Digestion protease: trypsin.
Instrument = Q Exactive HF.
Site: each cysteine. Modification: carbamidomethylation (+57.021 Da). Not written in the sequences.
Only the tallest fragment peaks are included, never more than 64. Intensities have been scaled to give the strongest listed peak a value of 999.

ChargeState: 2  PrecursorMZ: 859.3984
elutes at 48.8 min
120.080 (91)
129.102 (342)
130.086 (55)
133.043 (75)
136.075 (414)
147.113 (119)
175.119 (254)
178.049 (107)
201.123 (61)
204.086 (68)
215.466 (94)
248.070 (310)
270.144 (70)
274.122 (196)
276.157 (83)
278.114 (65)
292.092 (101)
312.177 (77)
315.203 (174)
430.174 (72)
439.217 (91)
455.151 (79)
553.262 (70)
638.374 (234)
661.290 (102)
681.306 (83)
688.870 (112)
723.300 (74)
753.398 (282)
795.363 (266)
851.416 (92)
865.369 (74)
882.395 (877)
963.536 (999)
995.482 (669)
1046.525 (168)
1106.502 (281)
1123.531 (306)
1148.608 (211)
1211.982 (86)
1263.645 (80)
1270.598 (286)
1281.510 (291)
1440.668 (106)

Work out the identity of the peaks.
y7 (882.395), y8 (995.482), imm(Y) (136.075), y1-18 (129.102), internal SC (248.070), y9 (1123.531), y10 (1270.598), y9-17 (1106.502), y6 (795.363), y1 (147.113), y3 (439.217), imm(F) (120.080), y2 (276.157), imm(C(cam)) (133.043), y7-17 (865.369), b6 (723.300), b4-18 (430.174), y4 (553.262), b3-18 (270.144), internal NY (278.114), b2 (201.123), y1-17 (130.086)

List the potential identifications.
LSSCFQLSNQNYEK (firm, 99%)

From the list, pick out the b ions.
b2 and b6.